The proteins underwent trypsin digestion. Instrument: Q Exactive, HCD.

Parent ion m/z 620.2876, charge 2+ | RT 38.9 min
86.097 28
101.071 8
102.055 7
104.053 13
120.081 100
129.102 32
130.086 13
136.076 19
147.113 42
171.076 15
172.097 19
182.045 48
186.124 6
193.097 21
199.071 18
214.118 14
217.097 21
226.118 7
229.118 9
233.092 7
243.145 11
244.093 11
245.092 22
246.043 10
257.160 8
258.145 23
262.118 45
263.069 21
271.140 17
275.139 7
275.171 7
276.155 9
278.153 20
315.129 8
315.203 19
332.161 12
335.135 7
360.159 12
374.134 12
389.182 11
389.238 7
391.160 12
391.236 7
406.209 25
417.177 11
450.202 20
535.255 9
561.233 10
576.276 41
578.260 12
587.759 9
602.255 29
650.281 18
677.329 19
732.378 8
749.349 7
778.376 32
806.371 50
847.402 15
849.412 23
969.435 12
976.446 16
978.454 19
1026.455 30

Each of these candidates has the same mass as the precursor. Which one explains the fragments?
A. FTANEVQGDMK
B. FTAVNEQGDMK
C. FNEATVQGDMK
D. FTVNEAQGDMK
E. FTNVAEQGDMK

Choose C, FNEATVQGDMK. Ion matches (b and y): 7 for A, 5 for B, 10 for C, 5 for D and 5 for E.

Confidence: 99%
Peak annotations:
120.081	immonium F
262.118	b2
147.113	y1
778.376	y7
129.102	y1-H2O
849.412	y8
245.092	b2-NH3
450.202	y4
278.153	y2
978.454	y9
677.329	y6
130.086	y1-NH3
104.053	immonium M
391.160	b3
374.134	b3-NH3
578.260	y5
561.233	y5-NH3
315.129	NEA internal
101.071	immonium Q
102.055	immonium E